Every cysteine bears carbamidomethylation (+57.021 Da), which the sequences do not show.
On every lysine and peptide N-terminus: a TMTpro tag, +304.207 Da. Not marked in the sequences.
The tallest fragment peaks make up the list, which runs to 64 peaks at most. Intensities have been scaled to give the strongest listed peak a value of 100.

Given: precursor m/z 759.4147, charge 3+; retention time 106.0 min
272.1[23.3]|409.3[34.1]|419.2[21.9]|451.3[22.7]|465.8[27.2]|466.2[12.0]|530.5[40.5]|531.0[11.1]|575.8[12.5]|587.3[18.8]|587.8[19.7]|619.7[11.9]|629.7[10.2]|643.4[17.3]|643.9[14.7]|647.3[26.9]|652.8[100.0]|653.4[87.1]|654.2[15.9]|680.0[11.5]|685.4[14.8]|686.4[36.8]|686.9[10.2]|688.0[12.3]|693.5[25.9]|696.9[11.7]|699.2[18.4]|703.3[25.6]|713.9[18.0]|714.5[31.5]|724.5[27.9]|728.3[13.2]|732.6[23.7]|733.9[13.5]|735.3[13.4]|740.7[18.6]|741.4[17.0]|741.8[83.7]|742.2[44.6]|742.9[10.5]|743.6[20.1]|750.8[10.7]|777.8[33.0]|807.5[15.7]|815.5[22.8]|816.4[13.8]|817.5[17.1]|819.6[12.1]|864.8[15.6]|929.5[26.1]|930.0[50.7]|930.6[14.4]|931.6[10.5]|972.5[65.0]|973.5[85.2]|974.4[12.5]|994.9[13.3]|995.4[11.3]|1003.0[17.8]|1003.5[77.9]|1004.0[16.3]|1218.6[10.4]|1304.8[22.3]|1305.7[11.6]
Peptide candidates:
#1 GVLTAALENMPEVDLFPR (90%)
Formula: C96[13C]7H167N23[15N]2O30S; Calculated mass: 2275.2207 Da; Mass error: +0.7 ppm; Share of listed intensity explained: 34%; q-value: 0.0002
What each peak is:
* 652.8 = b10++
* 1003.5 = b16++
* 972.5 = y8
* 930.0 = b15++
* 530.5 = b8++
* 409.3 = b6++
* 647.3 = y5
* 272.1 = y2
* 815.5 = b13++
* 1304.8 = b10
* 419.2 = y3
* 587.8 = b9++
* 817.5 = b6
* 643.9 = b10-H2O++
* 1305.7 = b10 13C

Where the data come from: The sample derives from Streptomyces formicae. The sample: material: whole-cell biomass; medium: SFM agar; time: 5 days growth. The digestion used trypsin. MS/MS on Orbitrap Eclipse, fragmentation by CID. MS2 resolution: low (0.5 m/z tolerance).